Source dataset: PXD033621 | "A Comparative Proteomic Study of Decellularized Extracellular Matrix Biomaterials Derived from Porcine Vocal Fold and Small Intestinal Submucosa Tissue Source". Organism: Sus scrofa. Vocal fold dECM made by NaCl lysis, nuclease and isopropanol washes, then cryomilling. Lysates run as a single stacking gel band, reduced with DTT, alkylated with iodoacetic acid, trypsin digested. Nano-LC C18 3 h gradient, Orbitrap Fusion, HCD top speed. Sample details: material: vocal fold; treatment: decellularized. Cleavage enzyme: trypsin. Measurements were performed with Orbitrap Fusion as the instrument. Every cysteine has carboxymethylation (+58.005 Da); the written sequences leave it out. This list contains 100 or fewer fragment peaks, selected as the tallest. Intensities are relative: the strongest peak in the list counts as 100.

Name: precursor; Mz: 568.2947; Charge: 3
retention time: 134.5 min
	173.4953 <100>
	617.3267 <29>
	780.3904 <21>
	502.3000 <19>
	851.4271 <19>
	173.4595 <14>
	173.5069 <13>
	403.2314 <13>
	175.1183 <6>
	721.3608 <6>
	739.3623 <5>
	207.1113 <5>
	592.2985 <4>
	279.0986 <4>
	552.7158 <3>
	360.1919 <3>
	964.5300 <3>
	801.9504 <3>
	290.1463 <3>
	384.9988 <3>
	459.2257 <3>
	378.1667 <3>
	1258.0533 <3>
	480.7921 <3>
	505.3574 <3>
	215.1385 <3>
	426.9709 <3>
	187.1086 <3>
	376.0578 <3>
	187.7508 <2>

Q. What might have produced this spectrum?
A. LTYVDFLAYDVLDR
Confidence: firm, 99%
Alternative assignments: nothing close

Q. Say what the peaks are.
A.
y1 175.1183
b2 215.1385
int(YD) 279.0986
y2 290.1463
b3-18 360.1919
int(YVD) 378.1667
y3 403.2314
y4 502.3000
b5 592.2985
y5 617.3267
b6-18 721.3608
b6 739.3623
y6 780.3904
y7 851.4271